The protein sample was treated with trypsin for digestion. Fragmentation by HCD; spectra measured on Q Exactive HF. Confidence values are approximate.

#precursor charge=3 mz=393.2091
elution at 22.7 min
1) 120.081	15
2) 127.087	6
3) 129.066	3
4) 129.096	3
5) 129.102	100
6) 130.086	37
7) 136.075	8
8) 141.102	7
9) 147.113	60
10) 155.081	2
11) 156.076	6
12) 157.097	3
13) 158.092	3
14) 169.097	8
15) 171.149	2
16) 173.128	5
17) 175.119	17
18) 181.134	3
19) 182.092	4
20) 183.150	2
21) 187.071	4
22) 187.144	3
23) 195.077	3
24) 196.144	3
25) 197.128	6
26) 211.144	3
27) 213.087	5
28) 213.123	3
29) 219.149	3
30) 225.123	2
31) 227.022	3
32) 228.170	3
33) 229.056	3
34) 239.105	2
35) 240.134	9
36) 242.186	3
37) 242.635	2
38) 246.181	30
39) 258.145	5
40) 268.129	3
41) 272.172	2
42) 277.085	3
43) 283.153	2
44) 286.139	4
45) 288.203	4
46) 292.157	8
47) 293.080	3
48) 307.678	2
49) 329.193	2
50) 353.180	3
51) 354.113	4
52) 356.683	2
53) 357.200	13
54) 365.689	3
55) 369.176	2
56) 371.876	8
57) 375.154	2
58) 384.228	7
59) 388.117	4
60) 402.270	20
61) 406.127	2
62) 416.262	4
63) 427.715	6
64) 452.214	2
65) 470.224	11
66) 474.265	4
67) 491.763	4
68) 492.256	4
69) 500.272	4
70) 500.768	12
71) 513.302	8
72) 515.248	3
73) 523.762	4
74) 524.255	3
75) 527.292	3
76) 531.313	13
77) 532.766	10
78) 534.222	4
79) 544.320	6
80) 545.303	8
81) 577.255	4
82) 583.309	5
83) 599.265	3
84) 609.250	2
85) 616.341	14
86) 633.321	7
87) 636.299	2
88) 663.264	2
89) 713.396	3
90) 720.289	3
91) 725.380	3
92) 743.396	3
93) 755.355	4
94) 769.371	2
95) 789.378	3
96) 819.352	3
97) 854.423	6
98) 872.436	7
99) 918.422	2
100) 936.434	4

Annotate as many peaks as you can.
y1 +K = 147.113, y2 +V = 246.181, y3++ +V = 173.128, y4 +G = 402.270, y5 +E = 531.313, y8 +EEM(ox) = 936.434, y9++ +K = 532.766, b2 +LK = 242.186, b4 +EE = 500.272, y1-H2O = 129.102, y1-NH3 = 130.086, y2-H2O = 228.170, y5-H2O = 513.302, y7-CH4SO = 743.396, y7-H2O = 789.378, y8-CH4SO = 872.436, y8-H2O = 918.422, y9-CH4SO++ = 500.768, y9-H2O++ = 523.762, y9-NH3++ = 524.255, b5-CH4SO = 583.309, b7-CH4SO = 769.371, p-CH4SO+++ = 371.876, int EGV-H2O = 268.129, int EGV = 286.139, int EEM(ox)-H2O = 388.117, int EEM(ox) = 406.127, int KEEM(ox) = 534.222

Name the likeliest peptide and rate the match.
LKEEM(ox)EGVVK
Chance of being right: 99%